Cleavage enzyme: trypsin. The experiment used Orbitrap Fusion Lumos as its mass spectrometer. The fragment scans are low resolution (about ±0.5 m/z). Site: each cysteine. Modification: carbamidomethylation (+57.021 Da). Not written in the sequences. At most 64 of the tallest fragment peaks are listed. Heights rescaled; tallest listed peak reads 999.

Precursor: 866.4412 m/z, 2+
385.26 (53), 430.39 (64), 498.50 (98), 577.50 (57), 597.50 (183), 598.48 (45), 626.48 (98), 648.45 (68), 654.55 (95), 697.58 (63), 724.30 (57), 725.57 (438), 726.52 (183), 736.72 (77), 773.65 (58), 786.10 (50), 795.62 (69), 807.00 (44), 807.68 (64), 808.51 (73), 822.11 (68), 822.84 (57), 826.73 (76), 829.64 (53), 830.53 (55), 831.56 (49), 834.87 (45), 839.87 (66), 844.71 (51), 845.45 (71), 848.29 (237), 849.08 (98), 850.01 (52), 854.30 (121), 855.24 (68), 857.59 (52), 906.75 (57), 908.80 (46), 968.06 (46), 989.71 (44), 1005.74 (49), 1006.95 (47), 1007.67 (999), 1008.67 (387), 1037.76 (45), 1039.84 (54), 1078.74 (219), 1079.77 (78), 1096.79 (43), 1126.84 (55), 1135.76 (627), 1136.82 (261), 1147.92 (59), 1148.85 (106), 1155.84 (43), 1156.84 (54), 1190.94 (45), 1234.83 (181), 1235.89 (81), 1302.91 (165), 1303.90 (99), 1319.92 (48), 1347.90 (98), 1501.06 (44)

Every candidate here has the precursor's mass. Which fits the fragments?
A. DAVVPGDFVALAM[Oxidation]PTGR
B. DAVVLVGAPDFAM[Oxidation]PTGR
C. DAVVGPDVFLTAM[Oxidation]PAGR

The answer is DAVVLVGAPDFAM[Oxidation]PTGR, option B. The b and y ion matches total 14 for A, 21 for B and 9 for C.

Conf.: 0.99
Annotation: 430.39 [y4+], 577.50 [y5+ +M[Oxidation]], 648.45 [y6+ +A], 795.62 [y7+ +F], 1007.67 [y9+ +PD], 1078.74 [y10+ +A], 1135.76 [y11+ +G], 1234.83 [y12+ +V], 1347.90 [y13+ +L], 773.65 [y15++ +VV], 385.26 [b4+], 498.50 [b5+ +L], 597.50 [b6+ +V], 654.55 [b7+ +G], 725.57 [b8+ +A], 1155.84 [b12+], 1302.91 [b13+ +M[Oxidation]], 1501.06 [b15+ +PT], 989.71 [y9-H2O+], 626.48 [a7+], 697.58 [a8+], 857.59 [p-H2O++], 598.48 [b6+ isotope], 726.52 [b8+ isotope], 1008.67 [y9+ isotope], 1079.77 [y10+ isotope], 1136.82 [y11+ isotope], 1235.89 [y12+ isotope], 1303.90 [b13+ isotope]